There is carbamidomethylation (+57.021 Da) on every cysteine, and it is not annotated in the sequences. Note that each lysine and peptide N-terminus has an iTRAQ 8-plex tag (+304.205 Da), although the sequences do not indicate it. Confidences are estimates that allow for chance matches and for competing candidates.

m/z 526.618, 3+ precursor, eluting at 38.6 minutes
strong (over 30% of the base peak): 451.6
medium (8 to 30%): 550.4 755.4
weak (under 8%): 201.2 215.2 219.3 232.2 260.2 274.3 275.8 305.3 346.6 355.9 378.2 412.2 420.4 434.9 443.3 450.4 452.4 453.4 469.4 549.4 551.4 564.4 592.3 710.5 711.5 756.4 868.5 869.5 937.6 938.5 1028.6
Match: N[Deamidated]GDYLCVK
Probability correct: 98%
Formula: C55[13C]14H112N16[15N]2O21S | Monoisotopic mass: 1576.8381 Da | Intensity explained: 77% | Cleavages seen: 5 of 7 | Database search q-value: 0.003 | From protein: Eukaryotic translation initiation factor 3 subunit B (Eif3b, Q4G061) | Position in protein: 505-512 | Observed mass: 1576.832 Da | Residues the ladder does not order: N1-D3
Peak assignments: y2(2+) at 275.8; y3(2+) at 355.9; b5(2+) at 434.9; y1 at 451.6; y2 at 550.4; b3 at 592.3; y3 at 710.5; y3 iso1 at 711.5; b4 at 755.4; b4 iso1 at 756.4; b5 at 868.5; b5 iso1 at 869.5; b6 at 1028.6

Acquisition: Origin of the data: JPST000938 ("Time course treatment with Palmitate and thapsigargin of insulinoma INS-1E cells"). The sample analysed here came from Rattus rattus. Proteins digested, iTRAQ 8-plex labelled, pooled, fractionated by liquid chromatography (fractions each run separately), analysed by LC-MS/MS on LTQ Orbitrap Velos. Sample conditions: material: INS-1E insulinoma cells; strain: INS-1E. The protease used was trypsin. Measured on LTQ Orbitrap Velos (CID). Fragment m/z values are accurate only to about 0.5.